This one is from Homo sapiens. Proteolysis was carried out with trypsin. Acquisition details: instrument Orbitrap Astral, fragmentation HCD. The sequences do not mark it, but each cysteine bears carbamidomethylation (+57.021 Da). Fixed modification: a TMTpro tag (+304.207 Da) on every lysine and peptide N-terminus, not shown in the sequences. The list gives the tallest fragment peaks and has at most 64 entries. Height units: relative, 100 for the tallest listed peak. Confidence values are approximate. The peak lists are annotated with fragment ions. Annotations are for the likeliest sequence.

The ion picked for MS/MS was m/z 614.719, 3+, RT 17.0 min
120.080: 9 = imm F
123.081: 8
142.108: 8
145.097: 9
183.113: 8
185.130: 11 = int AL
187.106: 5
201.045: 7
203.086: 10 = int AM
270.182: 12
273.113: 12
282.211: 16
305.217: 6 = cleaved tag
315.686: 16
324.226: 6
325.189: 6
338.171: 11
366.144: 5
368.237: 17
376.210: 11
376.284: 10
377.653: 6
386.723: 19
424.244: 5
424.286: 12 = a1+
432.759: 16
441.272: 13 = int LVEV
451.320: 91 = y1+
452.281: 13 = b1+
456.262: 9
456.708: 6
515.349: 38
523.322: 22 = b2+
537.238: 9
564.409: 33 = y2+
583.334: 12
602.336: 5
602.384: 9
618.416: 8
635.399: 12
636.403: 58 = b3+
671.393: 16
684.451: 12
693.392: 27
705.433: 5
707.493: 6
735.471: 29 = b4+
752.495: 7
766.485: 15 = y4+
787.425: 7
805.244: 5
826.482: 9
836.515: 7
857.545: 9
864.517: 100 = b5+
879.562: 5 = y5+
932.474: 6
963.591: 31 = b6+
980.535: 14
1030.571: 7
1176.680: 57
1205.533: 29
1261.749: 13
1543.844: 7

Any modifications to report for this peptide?
No, none to report.

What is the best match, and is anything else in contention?
FALVEVIAMIK [99%]